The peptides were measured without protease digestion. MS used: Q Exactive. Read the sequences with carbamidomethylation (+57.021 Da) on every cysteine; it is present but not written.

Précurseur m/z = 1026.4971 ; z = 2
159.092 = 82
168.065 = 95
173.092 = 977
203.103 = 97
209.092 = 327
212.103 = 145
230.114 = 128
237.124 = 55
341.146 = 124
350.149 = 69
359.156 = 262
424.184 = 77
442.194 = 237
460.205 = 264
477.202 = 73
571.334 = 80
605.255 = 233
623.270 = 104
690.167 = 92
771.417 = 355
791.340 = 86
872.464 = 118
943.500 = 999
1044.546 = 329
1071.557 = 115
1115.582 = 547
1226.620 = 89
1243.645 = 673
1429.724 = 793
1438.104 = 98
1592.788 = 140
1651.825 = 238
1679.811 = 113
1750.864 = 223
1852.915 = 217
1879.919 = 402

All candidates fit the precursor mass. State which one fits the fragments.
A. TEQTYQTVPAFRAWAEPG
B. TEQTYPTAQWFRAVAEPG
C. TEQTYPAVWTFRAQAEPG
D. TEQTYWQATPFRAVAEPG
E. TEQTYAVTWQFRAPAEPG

D.

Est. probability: 0.98
Identified fragments:
173.092: y2
943.500: y9
1044.546: y10
1115.582: y11
1243.645: y12
1429.724: y13
1592.788: y14
359.156: b3
460.205: b4
623.270: b5
1679.811: b14
1750.864: b15
1226.620: y12-NH3
341.146: b3-H2O
442.194: b4-H2O
605.255: b5-H2O
791.340: b6-H2O
203.103: a2
1651.825: a14
212.103: int(QT-H2O)
230.114: int(QT)
350.149: int(YW)
571.334: int(PFRAV)
159.092: W immonium